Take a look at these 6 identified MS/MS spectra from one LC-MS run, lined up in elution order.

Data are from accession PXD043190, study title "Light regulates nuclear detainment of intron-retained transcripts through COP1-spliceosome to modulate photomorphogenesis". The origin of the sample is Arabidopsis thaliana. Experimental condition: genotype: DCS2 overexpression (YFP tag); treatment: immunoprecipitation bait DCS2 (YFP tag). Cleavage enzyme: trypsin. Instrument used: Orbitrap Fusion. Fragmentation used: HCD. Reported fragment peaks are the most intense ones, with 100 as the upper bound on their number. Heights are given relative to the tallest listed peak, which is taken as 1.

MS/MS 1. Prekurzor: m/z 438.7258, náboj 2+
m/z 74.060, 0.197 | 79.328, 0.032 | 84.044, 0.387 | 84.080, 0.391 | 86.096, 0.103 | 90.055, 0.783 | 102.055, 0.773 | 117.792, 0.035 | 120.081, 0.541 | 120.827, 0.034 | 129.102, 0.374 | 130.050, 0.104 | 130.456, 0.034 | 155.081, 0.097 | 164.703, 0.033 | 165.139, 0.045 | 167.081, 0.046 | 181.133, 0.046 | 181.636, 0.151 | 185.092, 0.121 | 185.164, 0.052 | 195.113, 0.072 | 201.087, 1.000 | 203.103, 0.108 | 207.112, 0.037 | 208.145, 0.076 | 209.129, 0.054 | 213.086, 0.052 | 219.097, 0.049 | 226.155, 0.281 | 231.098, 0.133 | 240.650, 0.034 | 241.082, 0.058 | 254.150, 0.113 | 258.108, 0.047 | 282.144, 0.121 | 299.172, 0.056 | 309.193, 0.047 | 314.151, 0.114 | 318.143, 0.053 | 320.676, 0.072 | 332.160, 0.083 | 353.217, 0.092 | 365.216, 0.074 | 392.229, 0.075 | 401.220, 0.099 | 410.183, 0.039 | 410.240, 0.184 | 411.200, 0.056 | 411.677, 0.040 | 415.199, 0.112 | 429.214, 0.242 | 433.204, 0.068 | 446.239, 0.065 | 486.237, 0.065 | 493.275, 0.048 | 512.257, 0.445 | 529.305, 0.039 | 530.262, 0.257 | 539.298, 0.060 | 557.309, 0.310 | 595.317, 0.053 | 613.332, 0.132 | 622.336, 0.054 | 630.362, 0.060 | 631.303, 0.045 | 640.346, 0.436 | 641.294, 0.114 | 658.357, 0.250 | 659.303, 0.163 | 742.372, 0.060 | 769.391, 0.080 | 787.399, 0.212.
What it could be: {"KPPSFTEA": 0.98}
Intensity explained: 70%; Measured neutral mass: 875.437 Da
Annotation: y1 at 90.055, y2 at 219.097, b2 at 226.155, b4 at 410.240, b5 at 557.309, b6 at 658.357, b7 at 787.399, y2-H2O at 201.087, b2-H2O at 208.145, b2-NH3 at 209.129, b4-H2O at 392.229, b5-H2O at 539.298, b6-H2O at 640.346, b6-H2O^2 at 320.676, b7-H2O at 769.391, a6 at 630.362, PS-H2O internal at 167.081, PS internal at 185.092, PP internal at 195.113, TE-CO internal at 203.103, TE-H2O internal at 213.086, TE internal at 231.098, PPS internal at 282.144, PSF-H2O internal at 314.151, PSF internal at 332.160, PPSF internal at 429.214, PPSFT internal at 530.262, PPSFTE internal at 659.303, T immonium at 74.060, E-H2O immonium at 84.044, K-NH3 immonium at 84.080, E immonium at 102.055, F immonium at 120.081

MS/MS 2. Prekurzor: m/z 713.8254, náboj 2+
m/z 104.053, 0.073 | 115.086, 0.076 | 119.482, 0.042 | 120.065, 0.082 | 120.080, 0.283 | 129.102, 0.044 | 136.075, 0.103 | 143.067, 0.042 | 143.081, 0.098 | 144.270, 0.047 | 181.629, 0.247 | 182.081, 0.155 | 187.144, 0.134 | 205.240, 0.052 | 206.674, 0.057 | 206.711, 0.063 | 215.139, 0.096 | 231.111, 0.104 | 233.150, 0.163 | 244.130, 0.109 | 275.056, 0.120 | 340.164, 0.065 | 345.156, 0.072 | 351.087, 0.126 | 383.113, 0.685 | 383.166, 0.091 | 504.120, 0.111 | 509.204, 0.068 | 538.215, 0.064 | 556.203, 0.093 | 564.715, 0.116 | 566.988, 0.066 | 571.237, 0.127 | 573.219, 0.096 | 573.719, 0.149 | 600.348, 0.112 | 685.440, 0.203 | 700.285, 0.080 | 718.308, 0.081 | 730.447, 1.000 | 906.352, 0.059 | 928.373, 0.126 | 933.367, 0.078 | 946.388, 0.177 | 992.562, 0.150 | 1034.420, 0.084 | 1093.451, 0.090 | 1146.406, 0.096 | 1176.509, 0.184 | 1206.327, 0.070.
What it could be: {"AATGGGSSEGGNFTIT": 0.90}
Intensity explained: 25%; Measured neutral mass: 1425.636 Da
Annotation: y1 at 120.065, y2 at 233.150, b2 at 143.081, b3 at 244.130, b9 at 718.308, b12 at 946.388, b13 at 1093.451, y2-H2O at 215.139, b5-H2O at 340.164, b9-H2O at 700.285, b12-H2O at 928.373, b14-H2O at 1176.509, a2 at 115.086, F immonium at 120.080

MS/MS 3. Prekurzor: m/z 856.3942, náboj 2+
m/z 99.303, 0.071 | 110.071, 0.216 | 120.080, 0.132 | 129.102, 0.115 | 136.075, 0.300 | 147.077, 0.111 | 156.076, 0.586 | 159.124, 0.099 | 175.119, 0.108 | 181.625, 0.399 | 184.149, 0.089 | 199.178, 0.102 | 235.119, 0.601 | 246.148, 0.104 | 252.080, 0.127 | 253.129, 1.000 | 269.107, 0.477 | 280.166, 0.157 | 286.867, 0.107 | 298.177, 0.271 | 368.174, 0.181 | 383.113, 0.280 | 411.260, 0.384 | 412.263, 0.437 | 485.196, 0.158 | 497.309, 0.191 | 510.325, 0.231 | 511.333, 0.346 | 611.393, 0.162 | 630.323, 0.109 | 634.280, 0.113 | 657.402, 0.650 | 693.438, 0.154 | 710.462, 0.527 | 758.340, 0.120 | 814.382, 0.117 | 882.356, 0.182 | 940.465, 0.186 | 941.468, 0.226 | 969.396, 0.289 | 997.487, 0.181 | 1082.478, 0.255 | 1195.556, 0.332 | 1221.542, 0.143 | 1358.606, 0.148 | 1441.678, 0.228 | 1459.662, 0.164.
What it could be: {"MHVEHGYDLIYTPH": 0.99}
Intensity explained: 42%; Measured neutral mass: 1710.774 Da
Annotation: y1 at 156.076, y2 at 253.129, y5 at 630.323, b2 at 269.107, b3 at 368.174, b5 at 634.280, b8 at 969.396, b8^2 at 485.196, b9 at 1082.478, b10 at 1195.556, b11 at 1358.606, b12 at 1459.662, y2-H2O at 235.119, H immonium at 110.071, Y immonium at 136.075

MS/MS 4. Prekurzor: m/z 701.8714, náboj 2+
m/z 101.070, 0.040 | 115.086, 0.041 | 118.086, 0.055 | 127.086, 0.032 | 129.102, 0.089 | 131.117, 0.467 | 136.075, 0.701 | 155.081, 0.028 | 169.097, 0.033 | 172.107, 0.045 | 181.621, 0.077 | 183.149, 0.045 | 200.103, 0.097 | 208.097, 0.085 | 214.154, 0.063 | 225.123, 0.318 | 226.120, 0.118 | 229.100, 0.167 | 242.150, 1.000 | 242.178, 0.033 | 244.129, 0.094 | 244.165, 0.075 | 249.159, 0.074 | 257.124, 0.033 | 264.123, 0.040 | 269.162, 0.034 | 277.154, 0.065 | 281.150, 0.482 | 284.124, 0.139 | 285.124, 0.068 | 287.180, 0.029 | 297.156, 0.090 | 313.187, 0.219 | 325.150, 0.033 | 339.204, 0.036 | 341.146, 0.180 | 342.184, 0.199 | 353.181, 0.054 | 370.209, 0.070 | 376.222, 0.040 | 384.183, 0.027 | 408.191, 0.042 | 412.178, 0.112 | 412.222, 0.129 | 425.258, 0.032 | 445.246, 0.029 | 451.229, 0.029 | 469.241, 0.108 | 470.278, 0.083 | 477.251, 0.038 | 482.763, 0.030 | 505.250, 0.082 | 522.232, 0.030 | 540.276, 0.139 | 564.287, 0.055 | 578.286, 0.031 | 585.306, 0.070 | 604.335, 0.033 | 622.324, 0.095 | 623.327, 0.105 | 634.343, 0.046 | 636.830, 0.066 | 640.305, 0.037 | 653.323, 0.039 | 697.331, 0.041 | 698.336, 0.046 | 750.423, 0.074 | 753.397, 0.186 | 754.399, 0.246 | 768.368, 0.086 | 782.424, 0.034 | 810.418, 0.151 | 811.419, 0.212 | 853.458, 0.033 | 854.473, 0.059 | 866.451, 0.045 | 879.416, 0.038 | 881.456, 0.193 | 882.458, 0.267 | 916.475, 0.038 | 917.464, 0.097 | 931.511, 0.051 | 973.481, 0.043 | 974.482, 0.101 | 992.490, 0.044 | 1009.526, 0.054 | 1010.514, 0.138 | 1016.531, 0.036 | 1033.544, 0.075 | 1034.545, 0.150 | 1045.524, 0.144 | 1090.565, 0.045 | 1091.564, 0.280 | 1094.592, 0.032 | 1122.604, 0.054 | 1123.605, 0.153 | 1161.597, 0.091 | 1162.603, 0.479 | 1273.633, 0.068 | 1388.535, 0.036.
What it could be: {"IQAGPADKPMIYV": 0.99}
Intensity explained: 42%; Measured neutral mass: 1401.728 Da
Annotation: y1 at 118.086, y2 at 281.150, y5 at 622.324, y6 at 750.423, y9 at 1033.544, y10 at 1090.565, y11 at 1161.597, b2 at 242.150, b3 at 313.187, b4 at 370.209, b7 at 653.323, b10 at 1009.526, b11 at 1122.604, y3-H2O at 376.222, b2-NH3 at 225.123, b4-NH3 at 353.181, b10-NH3 at 992.490, a2 at 214.154, AGP internal at 226.120, QAG internal at 257.124, PAD internal at 284.124, AGPA internal at 297.156, GPAD internal at 341.146, PMI internal at 342.184, PADK internal at 412.222, KPMI internal at 470.278, PMIY internal at 505.250, Q immonium at 101.070, Y immonium at 136.075

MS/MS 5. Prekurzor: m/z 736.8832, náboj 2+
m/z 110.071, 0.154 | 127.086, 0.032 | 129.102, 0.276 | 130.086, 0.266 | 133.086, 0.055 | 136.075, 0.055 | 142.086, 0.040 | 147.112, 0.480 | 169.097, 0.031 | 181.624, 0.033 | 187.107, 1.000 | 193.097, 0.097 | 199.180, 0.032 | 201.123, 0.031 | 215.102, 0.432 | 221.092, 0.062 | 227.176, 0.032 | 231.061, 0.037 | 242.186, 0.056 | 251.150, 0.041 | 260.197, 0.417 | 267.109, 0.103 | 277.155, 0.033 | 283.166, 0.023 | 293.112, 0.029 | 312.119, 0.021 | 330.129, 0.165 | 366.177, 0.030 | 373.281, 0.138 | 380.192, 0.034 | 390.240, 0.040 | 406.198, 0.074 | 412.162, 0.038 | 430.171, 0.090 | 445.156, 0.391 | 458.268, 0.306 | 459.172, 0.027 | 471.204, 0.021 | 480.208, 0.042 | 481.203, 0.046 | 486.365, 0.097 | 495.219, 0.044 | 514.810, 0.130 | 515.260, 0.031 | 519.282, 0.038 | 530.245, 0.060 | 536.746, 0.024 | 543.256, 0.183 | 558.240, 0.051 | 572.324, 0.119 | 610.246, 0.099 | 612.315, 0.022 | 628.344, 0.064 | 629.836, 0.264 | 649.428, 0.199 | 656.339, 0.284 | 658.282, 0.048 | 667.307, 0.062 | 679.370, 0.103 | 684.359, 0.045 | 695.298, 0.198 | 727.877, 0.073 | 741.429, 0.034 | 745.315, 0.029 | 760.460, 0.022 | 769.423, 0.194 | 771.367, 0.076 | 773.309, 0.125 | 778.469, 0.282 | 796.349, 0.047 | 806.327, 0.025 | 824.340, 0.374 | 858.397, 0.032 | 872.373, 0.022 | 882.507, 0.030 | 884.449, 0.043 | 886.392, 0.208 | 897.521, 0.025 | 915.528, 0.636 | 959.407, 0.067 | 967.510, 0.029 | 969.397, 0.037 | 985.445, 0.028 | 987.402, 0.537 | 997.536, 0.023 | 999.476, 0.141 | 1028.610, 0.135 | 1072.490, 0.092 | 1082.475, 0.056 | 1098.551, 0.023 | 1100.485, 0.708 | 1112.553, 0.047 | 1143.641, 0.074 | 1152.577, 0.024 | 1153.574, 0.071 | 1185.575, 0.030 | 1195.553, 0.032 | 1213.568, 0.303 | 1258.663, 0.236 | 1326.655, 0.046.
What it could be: {"DVDDIHEYLLLK": 0.99}
Intensity explained: 82%; Measured neutral mass: 1471.752 Da
Annotation: y1 at 147.112, y2 at 260.197, y3 at 373.281, y4 at 486.365, y5 at 649.428, y6 at 778.469, y7 at 915.528, y7^2 at 458.268, y8 at 1028.610, y8^2 at 514.810, y9 at 1143.641, y9^2 at 572.324, y10 at 1258.663, y10^2 at 629.836, y11^2 at 679.370, b2 at 215.102, b3 at 330.129, b4 at 445.156, b5 at 558.240, b6 at 695.298, b7 at 824.340, b8 at 987.402, b9 at 1100.485, b10 at 1213.568, b11 at 1326.655, y1-H2O at 129.102, y1-NH3 at 130.086, y2-H2O at 242.186, y6-H2O at 760.460, y7-H2O at 897.521, b3-H2O at 312.119, b7-H2O at 806.327, b8-H2O at 969.397, b9-H2O at 1082.475, b10-H2O at 1195.553, a2 at 187.107, a5 at 530.245, a6 at 667.307, a7 at 796.349, a8 at 959.407, a9 at 1072.490, a10 at 1185.575, p-H2O^2 at 727.877, LL-CO internal at 199.180, LL internal at 227.176, DD internal at 231.061, IH internal at 251.150, HE internal at 267.109, YL internal at 277.155, EY internal at 293.112, DIH internal at 366.177, IHE internal at 380.192, YLL internal at 390.240, EYL internal at 406.198, HEY-H2O internal at 412.162, HEY internal at 430.171, DDIH internal at 481.203, DIHE internal at 495.219, EYLL internal at 519.282, IHEY internal at 543.256, H immonium at 110.071, Y immonium at 136.075

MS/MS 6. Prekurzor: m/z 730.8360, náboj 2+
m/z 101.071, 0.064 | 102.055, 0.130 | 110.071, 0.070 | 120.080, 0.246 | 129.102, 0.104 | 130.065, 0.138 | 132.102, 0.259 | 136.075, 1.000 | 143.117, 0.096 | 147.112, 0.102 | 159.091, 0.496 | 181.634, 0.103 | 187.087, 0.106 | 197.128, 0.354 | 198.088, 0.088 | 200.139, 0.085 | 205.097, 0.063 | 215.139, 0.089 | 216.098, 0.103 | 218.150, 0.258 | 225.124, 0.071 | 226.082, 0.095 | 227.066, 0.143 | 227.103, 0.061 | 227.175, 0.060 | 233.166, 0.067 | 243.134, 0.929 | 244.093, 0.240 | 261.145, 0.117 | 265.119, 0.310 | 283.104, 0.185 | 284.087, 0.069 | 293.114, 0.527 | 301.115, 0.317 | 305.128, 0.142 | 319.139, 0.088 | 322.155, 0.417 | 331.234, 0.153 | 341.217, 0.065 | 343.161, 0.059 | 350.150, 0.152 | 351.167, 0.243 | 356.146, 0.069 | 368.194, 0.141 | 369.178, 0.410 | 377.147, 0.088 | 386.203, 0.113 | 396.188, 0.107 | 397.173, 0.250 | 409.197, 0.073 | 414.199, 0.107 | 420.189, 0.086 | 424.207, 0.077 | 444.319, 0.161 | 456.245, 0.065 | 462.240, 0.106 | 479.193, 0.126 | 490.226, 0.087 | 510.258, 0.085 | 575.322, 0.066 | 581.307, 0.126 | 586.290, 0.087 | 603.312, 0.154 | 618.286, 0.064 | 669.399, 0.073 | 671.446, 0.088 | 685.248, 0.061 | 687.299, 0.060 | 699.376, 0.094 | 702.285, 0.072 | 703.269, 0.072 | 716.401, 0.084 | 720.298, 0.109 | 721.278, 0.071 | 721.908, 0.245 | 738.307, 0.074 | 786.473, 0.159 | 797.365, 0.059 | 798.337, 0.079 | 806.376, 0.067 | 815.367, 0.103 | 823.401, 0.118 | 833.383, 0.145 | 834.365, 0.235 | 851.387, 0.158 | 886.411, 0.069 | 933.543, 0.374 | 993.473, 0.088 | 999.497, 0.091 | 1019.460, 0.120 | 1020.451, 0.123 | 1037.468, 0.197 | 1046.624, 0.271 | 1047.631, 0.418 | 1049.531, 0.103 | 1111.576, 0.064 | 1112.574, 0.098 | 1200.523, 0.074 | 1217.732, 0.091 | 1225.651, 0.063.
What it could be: {"FGNTSSSGIWYEL": 0.99}
Intensity explained: 32%; Measured neutral mass: 1459.657 Da
Annotation: y1 at 132.102, y2 at 261.145, y3 at 424.207, b2 at 205.097, b3 at 319.139, b4 at 420.189, b8 at 738.307, b9 at 851.387, b10 at 1037.468, b11 at 1200.523, y2-H2O at 243.134, b2-H2O at 187.087, b8-H2O at 720.298, b8-NH3 at 721.278, b9-H2O at 833.383, b9-NH3 at 834.365, b10-H2O at 1019.460, b10-NH3 at 1020.451, WYE internal at 479.193, E immonium at 102.055, F immonium at 120.080, Y immonium at 136.075, W immonium at 159.091